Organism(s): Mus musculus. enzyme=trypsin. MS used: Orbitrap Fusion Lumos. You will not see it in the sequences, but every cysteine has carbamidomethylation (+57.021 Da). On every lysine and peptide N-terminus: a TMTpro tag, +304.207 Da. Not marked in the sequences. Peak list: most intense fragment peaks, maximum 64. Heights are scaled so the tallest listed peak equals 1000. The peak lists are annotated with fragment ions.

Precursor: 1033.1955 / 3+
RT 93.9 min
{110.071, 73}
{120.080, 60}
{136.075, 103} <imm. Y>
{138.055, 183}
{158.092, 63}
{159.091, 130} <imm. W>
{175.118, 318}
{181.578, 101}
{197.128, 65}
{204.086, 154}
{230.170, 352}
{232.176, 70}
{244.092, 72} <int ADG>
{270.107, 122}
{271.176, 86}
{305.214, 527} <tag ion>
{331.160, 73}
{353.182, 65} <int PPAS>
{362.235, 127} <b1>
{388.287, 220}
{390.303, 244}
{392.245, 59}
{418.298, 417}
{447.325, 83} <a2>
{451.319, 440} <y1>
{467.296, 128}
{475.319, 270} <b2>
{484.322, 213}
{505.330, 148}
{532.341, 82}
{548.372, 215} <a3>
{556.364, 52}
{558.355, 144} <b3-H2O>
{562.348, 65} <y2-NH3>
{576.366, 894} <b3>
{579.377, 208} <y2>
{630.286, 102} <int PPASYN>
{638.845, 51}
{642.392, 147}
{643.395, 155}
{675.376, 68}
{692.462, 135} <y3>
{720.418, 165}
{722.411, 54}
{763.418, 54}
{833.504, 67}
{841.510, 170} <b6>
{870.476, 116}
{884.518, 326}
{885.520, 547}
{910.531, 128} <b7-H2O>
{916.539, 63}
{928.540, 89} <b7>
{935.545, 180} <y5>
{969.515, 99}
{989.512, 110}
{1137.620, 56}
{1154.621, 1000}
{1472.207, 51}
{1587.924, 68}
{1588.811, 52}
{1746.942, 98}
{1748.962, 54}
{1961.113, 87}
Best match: GLTPPASYNADGEQAAWENELQK
Posterior probability: 90%
Modified residues: only the fixed ones
Molecular formula: C124[13C]14H211N31[15N]4O45
Calculated monoisotopic mass: 3096.5649 Da
Mass error: -0.1 ppm
Backbone bonds with an ion: 9 of 22
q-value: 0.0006
From protein: ELKS/RAB6-interacting/CAST family member 1 (Erc1, F8VPM7)
Position in protein: 1048-1070
Taxon: Mus musculus